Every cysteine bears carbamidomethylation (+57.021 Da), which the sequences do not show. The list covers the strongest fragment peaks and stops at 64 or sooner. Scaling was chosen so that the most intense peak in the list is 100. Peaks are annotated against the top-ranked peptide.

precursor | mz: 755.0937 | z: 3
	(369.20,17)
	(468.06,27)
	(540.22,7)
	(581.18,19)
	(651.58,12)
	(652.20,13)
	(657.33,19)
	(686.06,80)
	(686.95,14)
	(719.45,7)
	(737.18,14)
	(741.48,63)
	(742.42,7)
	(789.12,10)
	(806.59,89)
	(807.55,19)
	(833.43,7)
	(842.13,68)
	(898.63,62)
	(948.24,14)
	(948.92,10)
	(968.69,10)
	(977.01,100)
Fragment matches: b4 (369.20), b5 (468.06), y9²⁺ (540.22), b6 (581.18), y18³⁺ (651.58), b7 (652.20), y11²⁺ (657.33), y12²⁺ (686.06), y14²⁺ (806.59), y15²⁺ (842.13), y16²⁺ (898.63), y17²⁺ or y8-NH3 (948.24), y18²⁺ (977.01)
Peptide call: (+42.01)-AVVGVLALQGSFNEHLAALRR (probable, 90%)
Mods: acetylation on the N-terminus
Elemental formula: C101H167N31O28
Cleavages seen: 8 of 20
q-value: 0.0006

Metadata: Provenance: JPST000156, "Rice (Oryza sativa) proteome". The origin of the sample is Oryza sativa. Conditions of this sample: material: undifferentiated cultured cells; extract: tryptic digest. The protein sample was treated with trypsin for digestion. Acquisition was done on LTQ Orbitrap. Fragments were measured at unit resolution, so match them within 0.5 m/z.